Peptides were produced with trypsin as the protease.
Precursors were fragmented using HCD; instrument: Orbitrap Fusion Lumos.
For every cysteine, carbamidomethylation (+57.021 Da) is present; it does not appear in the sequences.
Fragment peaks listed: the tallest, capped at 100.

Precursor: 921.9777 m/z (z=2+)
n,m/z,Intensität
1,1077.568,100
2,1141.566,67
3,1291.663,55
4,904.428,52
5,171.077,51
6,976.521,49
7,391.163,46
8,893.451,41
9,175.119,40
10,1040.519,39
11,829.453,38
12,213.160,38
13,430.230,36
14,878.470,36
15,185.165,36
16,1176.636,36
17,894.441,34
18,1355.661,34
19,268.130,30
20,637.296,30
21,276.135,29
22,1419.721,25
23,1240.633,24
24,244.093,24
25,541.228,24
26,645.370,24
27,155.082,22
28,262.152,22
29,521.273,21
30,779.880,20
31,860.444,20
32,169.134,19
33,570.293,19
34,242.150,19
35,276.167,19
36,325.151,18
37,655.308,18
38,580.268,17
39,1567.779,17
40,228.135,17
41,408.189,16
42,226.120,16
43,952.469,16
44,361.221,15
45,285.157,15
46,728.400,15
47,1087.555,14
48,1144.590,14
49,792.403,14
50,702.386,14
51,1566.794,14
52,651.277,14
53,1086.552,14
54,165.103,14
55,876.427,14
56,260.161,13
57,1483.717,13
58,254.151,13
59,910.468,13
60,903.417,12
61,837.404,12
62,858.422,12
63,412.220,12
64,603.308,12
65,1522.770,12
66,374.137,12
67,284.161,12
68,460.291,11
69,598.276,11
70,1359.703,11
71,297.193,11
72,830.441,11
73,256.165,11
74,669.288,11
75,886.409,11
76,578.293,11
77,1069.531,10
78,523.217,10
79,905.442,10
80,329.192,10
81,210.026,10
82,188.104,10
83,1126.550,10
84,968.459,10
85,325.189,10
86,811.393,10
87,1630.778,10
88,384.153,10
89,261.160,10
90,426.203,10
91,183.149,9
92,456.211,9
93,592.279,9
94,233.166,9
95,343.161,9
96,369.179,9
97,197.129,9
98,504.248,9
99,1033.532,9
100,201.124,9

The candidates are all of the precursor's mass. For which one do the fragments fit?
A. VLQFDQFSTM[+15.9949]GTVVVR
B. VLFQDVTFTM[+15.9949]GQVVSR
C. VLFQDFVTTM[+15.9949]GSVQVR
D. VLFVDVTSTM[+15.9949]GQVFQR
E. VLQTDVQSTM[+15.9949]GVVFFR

The answer is B. Matched b and y fragment ions: 7 for A, 16 for B, 10 for C, 5 for D and 3 for E.

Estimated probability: 0.99
Peaks accounted for:
y1	175.12
a2	185.17
b2	213.16
y2	262.15
GQV internal	285.16
QDV internal	343.16
y3	361.22
FQD internal	391.16
y4	460.29
LFQD internal	504.25
b5	603.31
y6	645.37
b6	702.39
y7-CH4SO	728.40
y7	792.40
y8-CH4SO	829.45
y8-NH3	876.43
y8	893.45
y9-CH4SO	976.52
b9-H2O	1033.53
y9	1040.52
y10-CH4SO	1077.57
y10	1141.57
y11-CH4SO	1176.64
y11	1240.63
y12-CH4SO	1291.66
y12	1355.66
y13-CH4SO	1419.72
y13	1483.72
y14-CH4SO	1566.79
y14	1630.78